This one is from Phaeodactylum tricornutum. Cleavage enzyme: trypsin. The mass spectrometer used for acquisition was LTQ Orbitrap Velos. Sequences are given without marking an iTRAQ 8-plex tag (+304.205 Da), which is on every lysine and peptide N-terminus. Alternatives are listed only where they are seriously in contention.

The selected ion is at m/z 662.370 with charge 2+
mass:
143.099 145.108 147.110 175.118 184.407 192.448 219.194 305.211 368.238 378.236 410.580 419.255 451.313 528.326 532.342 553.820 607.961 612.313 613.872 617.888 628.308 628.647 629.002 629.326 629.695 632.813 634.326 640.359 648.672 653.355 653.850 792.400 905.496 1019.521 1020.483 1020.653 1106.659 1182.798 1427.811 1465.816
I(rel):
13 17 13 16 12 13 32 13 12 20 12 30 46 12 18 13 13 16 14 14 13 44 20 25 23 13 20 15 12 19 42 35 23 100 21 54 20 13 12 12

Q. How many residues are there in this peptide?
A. 9 residues in total.

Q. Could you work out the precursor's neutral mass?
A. 1322.725 Da, where the mass equals 2 times (m/z − 1.00728).

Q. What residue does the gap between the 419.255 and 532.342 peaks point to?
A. The residue mass of leucine or isoleucine (L/I) is 113.084, which matches the gap of 113.087.

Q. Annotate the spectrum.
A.
- y1, 175.118
- y5, 634.326
- y7, 792.400
- y8, 905.496
- b1, 419.255
- b2, 532.342
- precursor-18(2+), 653.355
- precursor-17(2+), 653.850
- whole tag, 305.211

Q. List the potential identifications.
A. NLSAPSQFR [0.95]

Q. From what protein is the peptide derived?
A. inositol-3-phosphate synthase (PHATRDRAFT_45120, B7FWI9), residues 343 to 351.

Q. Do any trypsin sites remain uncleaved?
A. No missed cleavages.

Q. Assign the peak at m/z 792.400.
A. m/z 792.400 is due to y7, that is, the last 7 residues (SAPSQFR), charge 1+.

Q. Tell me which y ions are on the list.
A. y1, y5, y7 and y8.